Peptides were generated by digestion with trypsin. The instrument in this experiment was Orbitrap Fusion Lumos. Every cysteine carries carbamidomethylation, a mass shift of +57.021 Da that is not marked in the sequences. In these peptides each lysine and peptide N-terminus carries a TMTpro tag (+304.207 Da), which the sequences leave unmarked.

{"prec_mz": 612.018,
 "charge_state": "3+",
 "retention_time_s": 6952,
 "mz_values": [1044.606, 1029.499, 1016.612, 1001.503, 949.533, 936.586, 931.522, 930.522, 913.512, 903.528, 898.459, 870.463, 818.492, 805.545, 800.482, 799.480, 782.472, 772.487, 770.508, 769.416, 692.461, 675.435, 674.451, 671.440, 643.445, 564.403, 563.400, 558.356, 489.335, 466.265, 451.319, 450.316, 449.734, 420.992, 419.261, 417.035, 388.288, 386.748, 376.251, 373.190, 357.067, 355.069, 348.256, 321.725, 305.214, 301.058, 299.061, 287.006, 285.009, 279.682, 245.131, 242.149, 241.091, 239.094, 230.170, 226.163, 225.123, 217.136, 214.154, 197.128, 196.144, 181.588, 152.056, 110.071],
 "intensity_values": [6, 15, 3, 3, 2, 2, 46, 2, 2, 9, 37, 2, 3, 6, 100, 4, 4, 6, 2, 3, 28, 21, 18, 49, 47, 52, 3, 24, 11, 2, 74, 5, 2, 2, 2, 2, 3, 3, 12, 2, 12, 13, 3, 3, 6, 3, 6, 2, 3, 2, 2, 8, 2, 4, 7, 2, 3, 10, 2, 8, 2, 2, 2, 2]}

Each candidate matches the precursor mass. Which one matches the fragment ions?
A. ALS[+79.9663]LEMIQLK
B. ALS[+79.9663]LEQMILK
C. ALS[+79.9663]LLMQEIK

Final answer: A, ALS[+79.9663]LEMIQLK.

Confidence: very high
Assigned peaks: y1 (451.319); y1(2+) (226.163); y2 (564.403); y3 (692.461); y4 (805.545); y5 (936.586); b1 (376.251); b2 (489.335); b4 (769.416); b5 (898.459); b6 (1029.499); y3-H2O (674.451); y3-NH3 (675.435); b3-H3PO4 (558.356); b4-H3PO4 (671.440); b5-H3PO4 (800.482); b6-H3PO4 (931.522); b7-H3PO4 (1044.606); a1 (348.256); a5 (870.463); a6 (1001.503); int(IQ-CO) (214.154); int(MI-CO) (217.136); int(IQ) (242.149); int(MI) (245.131); int(MIQ) (373.190); whole tag (305.214)